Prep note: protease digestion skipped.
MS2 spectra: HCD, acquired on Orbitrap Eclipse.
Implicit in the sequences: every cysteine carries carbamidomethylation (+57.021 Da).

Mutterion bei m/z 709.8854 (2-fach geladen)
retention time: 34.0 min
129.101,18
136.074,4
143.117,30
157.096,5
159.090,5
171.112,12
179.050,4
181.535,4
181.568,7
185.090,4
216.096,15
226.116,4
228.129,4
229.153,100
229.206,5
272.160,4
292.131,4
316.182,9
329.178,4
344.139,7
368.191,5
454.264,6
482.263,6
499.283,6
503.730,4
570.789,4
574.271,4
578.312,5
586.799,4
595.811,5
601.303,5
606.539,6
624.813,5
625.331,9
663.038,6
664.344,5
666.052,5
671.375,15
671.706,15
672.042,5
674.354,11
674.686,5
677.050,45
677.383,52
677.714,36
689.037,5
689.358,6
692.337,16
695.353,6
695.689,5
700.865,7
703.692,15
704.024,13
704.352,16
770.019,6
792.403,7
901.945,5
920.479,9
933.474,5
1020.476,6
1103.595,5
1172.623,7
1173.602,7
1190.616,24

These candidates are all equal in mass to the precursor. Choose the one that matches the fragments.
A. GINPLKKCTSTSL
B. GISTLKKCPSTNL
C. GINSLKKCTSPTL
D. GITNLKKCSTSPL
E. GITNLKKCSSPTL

Answer: D, GITNLKKCSTSPL.

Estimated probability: 99%
Annotated peaks: 143.117 = a2; 171.112 = b2; 229.153 = y2; 272.160 = b3; 316.182 = y3; 329.178 = internal ITN; 368.191 = b4-H2O; 482.263 = b5-NH3; 499.283 = b5; 586.799 = b11-H2O^2; 595.811 = b11^2; 792.403 = y7; 920.479 = y8; 1103.595 = b10; 1172.623 = b11-H2O; 1173.602 = b11-NH3; 1190.616 = b11